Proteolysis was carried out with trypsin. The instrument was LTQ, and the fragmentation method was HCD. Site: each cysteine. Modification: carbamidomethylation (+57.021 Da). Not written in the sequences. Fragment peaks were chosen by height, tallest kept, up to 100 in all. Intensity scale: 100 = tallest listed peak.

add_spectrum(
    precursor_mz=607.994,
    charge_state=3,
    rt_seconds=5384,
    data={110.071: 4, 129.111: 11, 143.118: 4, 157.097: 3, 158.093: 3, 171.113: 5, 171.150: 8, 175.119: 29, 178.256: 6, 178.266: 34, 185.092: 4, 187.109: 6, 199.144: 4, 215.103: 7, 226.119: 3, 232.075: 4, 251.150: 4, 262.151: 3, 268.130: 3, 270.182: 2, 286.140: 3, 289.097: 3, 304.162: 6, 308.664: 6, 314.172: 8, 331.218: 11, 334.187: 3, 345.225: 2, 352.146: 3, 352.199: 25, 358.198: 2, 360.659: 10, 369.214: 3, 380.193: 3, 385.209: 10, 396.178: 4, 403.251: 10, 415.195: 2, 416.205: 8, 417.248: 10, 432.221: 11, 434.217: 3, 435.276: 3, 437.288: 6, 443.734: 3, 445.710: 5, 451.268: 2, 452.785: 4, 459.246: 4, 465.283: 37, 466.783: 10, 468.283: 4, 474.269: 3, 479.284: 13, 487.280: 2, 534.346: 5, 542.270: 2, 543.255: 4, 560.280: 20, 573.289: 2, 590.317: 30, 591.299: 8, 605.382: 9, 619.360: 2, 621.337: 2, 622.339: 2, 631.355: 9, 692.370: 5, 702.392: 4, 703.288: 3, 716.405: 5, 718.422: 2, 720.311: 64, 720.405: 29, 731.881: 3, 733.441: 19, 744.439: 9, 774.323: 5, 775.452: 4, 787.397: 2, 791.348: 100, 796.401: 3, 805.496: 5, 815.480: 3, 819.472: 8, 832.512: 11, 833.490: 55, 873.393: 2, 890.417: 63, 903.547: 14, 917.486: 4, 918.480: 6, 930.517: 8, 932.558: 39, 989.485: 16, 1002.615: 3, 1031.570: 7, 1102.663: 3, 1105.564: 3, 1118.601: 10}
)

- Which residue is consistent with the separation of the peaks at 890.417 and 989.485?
  For a gap of 99.068, the match is valine (V), with residue mass 99.068.

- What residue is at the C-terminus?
  R (arginine).

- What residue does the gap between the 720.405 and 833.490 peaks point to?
  A gap of 113.085 fits leucine or isoleucine (L/I), residue mass 113.084.

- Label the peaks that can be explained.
  m/z 110.071: immonium H
m/z 143.118: internal GI-CO
m/z 158.093: y1-NH3
m/z 171.113: internal GI
m/z 171.150: internal VV-CO
m/z 175.119: y1
m/z 199.144: internal VV
m/z 232.075: internal AC
m/z 251.150: internal HI
m/z 270.182: internal GIV
m/z 289.097: internal CQ
m/z 304.162: y2
m/z 334.187: b3-H2O
m/z 352.146: y5-NH3(2+)
m/z 352.199: b3
m/z 360.659: y5(2+)
m/z 369.214: internal IPTG
m/z 396.178: y6(2+)
m/z 415.195: y3-NH3
m/z 417.248: b8(2+)
m/z 432.221: y3
m/z 437.288: a4
m/z 445.710: y7(2+)
m/z 465.283: b4
m/z 466.783: b9(2+)
m/z 468.283: internal PTGIV
m/z 542.270: y4-H2O
m/z 543.255: y4-NH3
m/z 560.280: y4
m/z 702.392: b7-H2O
m/z 703.288: y5-NH3
m/z 720.311: y5
m/z 720.405: b7
m/z 774.323: y6-NH3
m/z 791.348: y6
m/z 805.496: a8
m/z 815.480: b8-H2O
m/z 833.490: b8
m/z 873.393: y7-NH3
m/z 890.417: y7
m/z 932.558: b9
m/z 989.485: y8
m/z 1102.663: b11

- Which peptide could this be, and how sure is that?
  ITHIPTGIVVACQQER [near certain, 99%]

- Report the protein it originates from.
  Peptide chain release factor 2 (prfB, Q2K9N9), residues 207 to 222.

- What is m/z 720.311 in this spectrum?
  m/z 720.311, ion y5, the last 5 residues (CQQER), charge 1+.

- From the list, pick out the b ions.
  b3, b4, b7, b8, b9 and b11.